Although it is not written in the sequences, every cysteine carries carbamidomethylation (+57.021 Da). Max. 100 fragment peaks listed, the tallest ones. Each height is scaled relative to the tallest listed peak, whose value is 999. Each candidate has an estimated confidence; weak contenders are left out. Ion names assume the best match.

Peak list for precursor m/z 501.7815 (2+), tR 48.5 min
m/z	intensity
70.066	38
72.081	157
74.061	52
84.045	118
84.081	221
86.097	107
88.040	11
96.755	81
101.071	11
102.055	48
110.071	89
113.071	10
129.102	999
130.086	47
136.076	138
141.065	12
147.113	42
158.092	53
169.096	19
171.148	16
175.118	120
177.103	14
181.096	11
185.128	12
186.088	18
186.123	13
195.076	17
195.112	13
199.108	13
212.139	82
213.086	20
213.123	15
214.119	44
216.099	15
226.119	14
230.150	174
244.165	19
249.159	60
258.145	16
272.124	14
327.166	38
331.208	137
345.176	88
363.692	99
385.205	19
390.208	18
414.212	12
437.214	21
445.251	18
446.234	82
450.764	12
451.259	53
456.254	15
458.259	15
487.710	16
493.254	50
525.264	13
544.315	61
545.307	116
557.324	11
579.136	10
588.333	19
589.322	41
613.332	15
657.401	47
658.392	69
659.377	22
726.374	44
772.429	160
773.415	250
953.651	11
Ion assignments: 175.118 [y1 +R], 331.208 [y3 +GV], 446.234 [y4 +N(deam)], 545.307 [y5 +V], 658.392 [y6 +I], 773.415 [y7 +D], 451.259 [y8++ +K], 230.150 [b2 +TK], 345.176 [b3 +D], 458.259 [b4 +I], 557.324 [b5 +V], 158.092 [y1-NH3], 212.139 [b2-H2O], 213.123 [b2-NH3], 327.166 [b3-H2O], 74.061 [a1], 272.124 [internal VN(deam)G], 385.205 [internal IVN(deam)G], 72.081 [imm(V)], 84.081 [imm(K-NH3)], 86.097 [imm(L/I)], 88.040 [imm(D)]
Sequence: TKDIVN(deam)GVR (firm, 99%)
PTMs: deamidation on N6 | Precursor mass error: -2.1 ppm | Share of listed intensity explained: 41% | From protein: F-actin-capping protein subunit beta (TRIADDRAFT_64014, B3RZI5)

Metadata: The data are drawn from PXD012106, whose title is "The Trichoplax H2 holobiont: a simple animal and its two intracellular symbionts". Species of origin: Trichoplax sp. H2. Conditions of this sample: material: whole animals. Proteins were cut into peptides with trypsin. Fragmentation was carried out by HCD, with Q Exactive as the instrument.